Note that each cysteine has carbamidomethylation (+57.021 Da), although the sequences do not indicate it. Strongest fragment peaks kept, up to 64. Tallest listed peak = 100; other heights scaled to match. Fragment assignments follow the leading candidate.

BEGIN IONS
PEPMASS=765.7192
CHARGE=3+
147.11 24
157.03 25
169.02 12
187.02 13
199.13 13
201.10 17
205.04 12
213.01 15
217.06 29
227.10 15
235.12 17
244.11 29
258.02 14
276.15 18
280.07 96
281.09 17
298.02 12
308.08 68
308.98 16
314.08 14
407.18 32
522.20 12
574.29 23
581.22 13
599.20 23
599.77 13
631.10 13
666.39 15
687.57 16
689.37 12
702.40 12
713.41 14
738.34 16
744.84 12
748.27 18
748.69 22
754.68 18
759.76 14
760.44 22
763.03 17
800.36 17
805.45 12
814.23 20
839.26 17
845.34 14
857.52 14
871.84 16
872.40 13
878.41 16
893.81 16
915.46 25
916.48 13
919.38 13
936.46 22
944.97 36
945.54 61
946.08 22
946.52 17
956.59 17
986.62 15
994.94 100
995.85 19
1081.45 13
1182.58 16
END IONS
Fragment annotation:
mz,ion
994.94,y17++
280.07,a2+
308.08,b2+
944.97,y16++
407.18,b3+
915.46,y8+
147.11,y1+
574.29,y5+
814.23,y14++
276.15,y2+
748.27,b12++
800.36,y7+
687.57,y12++
759.76,parent-H2O+++
916.48,y8+ 13C
522.20,y9++
What it could be:
#1 CFVFDRPTNDKDLLANIEK: very strong
Modifications: only the fixed ones
Elemental formula: C101H159N27O32S
Theoretical neutral mass: 2294.1365 Da
Share of listed intensity explained: 39%
Bond coverage: 10 of 18
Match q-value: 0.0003
Species: Homo sapiens
Stretches of unproven order: C1-F2, F4-D5, R6-P7, T8-D10, A15-I17

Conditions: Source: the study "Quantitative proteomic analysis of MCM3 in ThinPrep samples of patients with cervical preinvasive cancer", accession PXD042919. organism=Homo sapiens. Sample details: material: cervical cytology cells (ThinPrep liquid-based sample); method: Orbitrap Fusion Lumos, DDA. Proteins were digested with trypsin. Fragment tolerance: 0.5 m/z.